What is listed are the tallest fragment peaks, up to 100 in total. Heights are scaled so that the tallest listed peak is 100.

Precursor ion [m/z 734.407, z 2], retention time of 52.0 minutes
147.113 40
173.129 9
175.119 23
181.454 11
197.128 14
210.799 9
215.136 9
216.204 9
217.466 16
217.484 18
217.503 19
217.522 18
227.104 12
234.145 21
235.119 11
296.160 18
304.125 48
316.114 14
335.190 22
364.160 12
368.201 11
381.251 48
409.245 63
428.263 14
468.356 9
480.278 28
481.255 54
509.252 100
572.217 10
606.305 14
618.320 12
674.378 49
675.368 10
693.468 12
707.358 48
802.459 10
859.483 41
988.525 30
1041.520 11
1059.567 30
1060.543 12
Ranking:
1) (-17.03)-QLALAEGKPLETSK 0.99
Chemical formula: C65H110N16O22
Calculated monoisotopic mass: 1466.7981 Da
Intensity explained: 43%
Bond coverage: 9 of 13
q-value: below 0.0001
Measured neutral mass: 1466.799 Da
Interpreted peaks:
m/z 147.113: y1
m/z 197.128: a2
m/z 234.145: y2
m/z 296.160: b3
m/z 335.190: y3
m/z 381.251: a4
m/z 409.245: b4
m/z 480.278: b5
m/z 674.378: y6
m/z 802.459: y7
m/z 859.483: y8
m/z 988.525: y9
m/z 1059.567: y10

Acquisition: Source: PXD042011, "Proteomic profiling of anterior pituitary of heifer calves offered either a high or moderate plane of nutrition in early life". The material is from Bos taurus. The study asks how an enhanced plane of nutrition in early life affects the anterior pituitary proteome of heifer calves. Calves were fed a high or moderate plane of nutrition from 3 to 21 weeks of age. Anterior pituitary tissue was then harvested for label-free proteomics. Conditions of this sample: material: anterior pituitary; time: 21 weeks of age. Peptides were generated by digestion with trypsin. MS instrument: Q Exactive HF | fragmentation: HCD.